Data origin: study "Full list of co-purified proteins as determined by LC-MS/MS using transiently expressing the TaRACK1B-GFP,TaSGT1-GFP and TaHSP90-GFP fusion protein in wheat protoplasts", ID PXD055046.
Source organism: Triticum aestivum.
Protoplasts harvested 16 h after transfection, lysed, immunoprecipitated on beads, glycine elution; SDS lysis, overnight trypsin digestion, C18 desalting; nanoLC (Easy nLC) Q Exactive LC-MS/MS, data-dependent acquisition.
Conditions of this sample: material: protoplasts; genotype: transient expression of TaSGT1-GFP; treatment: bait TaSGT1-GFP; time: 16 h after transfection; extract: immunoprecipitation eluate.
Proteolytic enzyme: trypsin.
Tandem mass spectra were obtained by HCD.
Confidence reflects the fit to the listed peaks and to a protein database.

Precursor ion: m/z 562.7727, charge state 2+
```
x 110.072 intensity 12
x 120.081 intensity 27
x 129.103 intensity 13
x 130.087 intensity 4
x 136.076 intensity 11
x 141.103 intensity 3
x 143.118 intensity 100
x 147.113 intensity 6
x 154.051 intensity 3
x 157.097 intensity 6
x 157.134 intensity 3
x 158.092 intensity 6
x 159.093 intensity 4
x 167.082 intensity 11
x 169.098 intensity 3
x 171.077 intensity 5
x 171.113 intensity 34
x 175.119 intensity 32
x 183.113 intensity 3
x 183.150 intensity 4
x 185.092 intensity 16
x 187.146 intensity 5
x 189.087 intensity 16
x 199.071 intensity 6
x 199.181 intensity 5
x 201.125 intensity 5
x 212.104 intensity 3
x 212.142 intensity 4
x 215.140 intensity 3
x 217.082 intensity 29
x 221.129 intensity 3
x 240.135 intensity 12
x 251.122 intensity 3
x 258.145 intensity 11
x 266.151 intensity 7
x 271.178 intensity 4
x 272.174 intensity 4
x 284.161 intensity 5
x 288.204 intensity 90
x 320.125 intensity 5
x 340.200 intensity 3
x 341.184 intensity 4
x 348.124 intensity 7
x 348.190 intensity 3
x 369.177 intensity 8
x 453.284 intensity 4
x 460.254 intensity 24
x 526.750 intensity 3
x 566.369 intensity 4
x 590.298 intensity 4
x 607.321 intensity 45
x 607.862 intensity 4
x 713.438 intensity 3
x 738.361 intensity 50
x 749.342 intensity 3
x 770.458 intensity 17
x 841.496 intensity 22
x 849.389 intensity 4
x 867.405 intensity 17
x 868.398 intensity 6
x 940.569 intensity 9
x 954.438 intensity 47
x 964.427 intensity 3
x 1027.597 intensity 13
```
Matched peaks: 175.119 y_1 +R, 288.204 y_2 +L, 460.254 y_4 +GD, 607.321 y_5 +F, 738.361 y_6 +M, 867.405 y_7 +E, 954.438 y_8 +S, 171.113 b_2 +GL, 258.145 b_3 +S, 158.092 y_1-NH3, 271.178 y_2-NH3, 590.298 y_5-NH3, 849.389 y_7-H2O, 240.135 b_3-H2O, 369.177 b_4-H2O, 143.118 a_2, 183.113 internal LS-H2O, 189.087 internal SE-CO, 199.071 internal SE-H2O, 201.125 internal LS, 217.082 internal SE, 320.125 internal FGD, 348.124 internal SEM, 120.081 F immonium
Likeliest peptide: GLSEMFGDLR [very high]
PTMs: none | Calculated mass: 1123.5332 Da | Mass error: -2.1 ppm | Share of listed intensity explained: 70% | Bonds covered: 7 of 9 | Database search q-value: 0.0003 | Measured neutral mass: 1123.531 Da | Order not shown by the fragments: G1-L2, G7-D8